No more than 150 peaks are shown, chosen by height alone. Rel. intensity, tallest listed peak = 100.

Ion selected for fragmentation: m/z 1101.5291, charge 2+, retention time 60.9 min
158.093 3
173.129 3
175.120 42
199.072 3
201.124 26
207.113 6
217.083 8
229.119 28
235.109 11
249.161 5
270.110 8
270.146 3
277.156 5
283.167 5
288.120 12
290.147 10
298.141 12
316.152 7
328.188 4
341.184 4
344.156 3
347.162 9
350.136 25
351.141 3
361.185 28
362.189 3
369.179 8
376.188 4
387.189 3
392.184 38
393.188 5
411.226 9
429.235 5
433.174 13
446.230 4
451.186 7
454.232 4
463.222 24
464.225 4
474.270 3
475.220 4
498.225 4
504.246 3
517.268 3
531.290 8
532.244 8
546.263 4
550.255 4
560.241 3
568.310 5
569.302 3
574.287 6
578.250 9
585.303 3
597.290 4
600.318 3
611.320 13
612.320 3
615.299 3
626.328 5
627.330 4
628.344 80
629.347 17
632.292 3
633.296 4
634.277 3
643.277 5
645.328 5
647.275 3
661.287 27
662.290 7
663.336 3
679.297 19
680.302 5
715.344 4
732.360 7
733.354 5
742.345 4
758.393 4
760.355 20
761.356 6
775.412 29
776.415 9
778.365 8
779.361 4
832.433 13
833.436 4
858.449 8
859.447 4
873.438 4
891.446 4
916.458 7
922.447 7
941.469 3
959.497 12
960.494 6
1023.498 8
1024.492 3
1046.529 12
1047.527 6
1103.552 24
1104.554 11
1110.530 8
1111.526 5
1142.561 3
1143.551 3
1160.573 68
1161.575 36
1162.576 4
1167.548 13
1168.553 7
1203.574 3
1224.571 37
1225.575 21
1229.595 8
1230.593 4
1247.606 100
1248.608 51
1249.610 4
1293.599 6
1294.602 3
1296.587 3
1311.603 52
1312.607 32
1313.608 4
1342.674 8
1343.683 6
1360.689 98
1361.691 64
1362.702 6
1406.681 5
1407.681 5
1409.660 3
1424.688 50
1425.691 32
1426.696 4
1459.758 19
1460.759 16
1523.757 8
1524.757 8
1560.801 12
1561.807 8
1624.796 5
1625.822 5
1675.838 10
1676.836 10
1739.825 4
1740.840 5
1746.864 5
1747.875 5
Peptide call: DLYAN(+0.98)SLVSGGTTMYPGIADR, probability 75%; other, probability 25%
Observed mass: 2201.044 Da
Ion assignments: 158.09 = y1-NH3; 175.12 = y1; 201.12 = a2; 229.12 = b2; 290.15 = y2; 298.14 = int N(+0.98)SL-H2O; 316.15 = int N(+0.98)SL; 344.16 = y3-NH3; 350.14 = int YAN(+0.98); 351.14 = int YAN(+0.98)+i; 361.19 = y3; 362.19 = y3+i; 387.19 = int AN(+0.98)SL; 392.18 = b3; 393.19 = b3+i; 454.23 = int PGIAD; 463.22 = b4; 464.23 = b4+i; 474.27 = y4; 531.29 = y5; 550.26 = a5; 560.24 = b5-H2O; 578.25 = b5; 611.32 = y6-NH3; 612.32 = y6-NH3+i; 628.34 = y6; 629.35 = y6+i; 647.28 = b6-H2O; 760.36 = b7-H2O; 761.36 = b7-H2O+i; 778.37 = b7; 922.45 = y8; 1023.50 = y9; 1024.49 = y9+i; 1406.68 = y14-H2O; 1407.68 = y14-H2O+i; 1424.69 = y14; 1425.69 = y14+i; 1426.70 = y14+2i; 1624.80 = y16; 1739.83 = y17; 1740.84 = y17+i

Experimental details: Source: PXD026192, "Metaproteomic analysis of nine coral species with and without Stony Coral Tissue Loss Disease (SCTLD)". Sample conditions: organism: Pseudodiploria strigosa; material: coral nubbin (tissue with skeleton). Digestion enzyme: trypsin. Instrument = Orbitrap Fusion Lumos.